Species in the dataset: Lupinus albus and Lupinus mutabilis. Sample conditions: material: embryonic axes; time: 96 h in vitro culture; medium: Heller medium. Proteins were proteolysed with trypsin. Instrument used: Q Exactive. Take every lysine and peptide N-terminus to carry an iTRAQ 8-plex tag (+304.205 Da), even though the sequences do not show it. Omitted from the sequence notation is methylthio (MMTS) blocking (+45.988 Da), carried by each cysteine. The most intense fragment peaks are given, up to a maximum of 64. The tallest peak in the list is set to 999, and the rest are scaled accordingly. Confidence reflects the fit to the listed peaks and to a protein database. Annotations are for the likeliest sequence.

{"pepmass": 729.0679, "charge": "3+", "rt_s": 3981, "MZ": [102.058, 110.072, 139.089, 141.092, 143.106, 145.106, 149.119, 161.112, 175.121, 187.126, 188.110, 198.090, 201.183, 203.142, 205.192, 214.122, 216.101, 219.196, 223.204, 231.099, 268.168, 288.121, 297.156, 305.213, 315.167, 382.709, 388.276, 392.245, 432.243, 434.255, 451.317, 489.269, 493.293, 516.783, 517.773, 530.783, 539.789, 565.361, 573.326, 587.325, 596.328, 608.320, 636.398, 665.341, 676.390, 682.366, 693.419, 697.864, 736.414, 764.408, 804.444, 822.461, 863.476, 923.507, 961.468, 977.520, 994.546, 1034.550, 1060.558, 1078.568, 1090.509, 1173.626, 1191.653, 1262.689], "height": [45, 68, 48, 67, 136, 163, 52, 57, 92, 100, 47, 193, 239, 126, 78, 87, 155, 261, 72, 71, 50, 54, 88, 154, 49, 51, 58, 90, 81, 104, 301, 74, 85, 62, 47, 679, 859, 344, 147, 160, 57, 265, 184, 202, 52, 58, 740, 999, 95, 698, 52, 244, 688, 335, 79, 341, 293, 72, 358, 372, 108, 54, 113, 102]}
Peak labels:
- y1, 451.317
- y2, 565.361
- y3, 636.398
- y4, 693.419
- y5, 822.461
- y6, 923.507
- y7, 994.546
- b1, 392.245
- b2, 493.293
- b3, 608.320
- b4, 665.341
- b5, 764.408
- b6, 863.476
- b7, 977.520
- b8, 1078.568
- b9, 1191.653
- b10, 1262.689
- y4-NH3, 676.390
- y5-H2O, 804.444
- y7-NH3++, 489.269
- y9-NH3++, 596.328
- b8-H2O, 1060.558
- a5, 736.414
- int(TE), 231.099
- int(TEG), 288.121
- int(VNT-H2O), 297.156
- int(VNT), 315.167
- whole tag, 305.213
Best hit: STN(+0.98)GVVNTLATEGANK
Est. probability: 99%
Molecular formula: C78[13C]14H157N25[15N]2O33 | Error: -1.3 ppm | Explained intensity: 53% | Measured neutral mass: 2184.182 Da | Residues whose order the peaks leave open: none